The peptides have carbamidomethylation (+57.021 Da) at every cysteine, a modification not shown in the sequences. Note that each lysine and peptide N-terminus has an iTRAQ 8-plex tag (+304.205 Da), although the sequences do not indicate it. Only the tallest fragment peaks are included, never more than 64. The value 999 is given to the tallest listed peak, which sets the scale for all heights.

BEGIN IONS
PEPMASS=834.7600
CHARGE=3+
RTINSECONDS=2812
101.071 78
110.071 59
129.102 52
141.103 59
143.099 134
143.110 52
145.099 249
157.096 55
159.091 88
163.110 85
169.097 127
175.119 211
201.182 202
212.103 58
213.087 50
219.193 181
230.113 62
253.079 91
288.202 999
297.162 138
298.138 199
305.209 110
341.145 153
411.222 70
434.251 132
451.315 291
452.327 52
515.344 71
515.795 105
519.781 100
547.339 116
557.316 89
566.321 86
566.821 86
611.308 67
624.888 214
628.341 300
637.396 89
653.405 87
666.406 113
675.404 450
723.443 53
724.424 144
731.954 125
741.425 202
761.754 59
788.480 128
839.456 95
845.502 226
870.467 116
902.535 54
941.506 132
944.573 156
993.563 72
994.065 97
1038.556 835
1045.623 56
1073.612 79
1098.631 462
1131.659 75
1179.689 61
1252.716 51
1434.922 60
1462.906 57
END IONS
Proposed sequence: ELQLGVETQDDMDSWK 99%
Modifications: only the fixed ones | Elemental formula: C94[13C]14H172N26[15N]2O37S | Calculated monoisotopic mass: 2501.2569 Da | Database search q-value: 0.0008 | Neutral mass: 2501.258 Da
Identified fragments: y1 = 451.315, y2 = 637.396, y3 = 724.424, y4 = 839.456, b1 = 434.251, b2 = 547.339, b4 = 788.480, b5 = 845.502, b6 = 944.573, b7 = 1073.612, y4-H2O²⁺ = 411.222, a7 = 1045.623, imm. Q = 101.071, imm. W = 159.091

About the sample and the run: Taxon: Penaeus vannamei. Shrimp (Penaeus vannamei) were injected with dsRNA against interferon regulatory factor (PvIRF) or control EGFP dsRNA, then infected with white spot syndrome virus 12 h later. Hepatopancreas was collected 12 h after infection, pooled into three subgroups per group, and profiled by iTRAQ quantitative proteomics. Cleavage enzyme: trypsin. Data acquired on Q Exactive HF.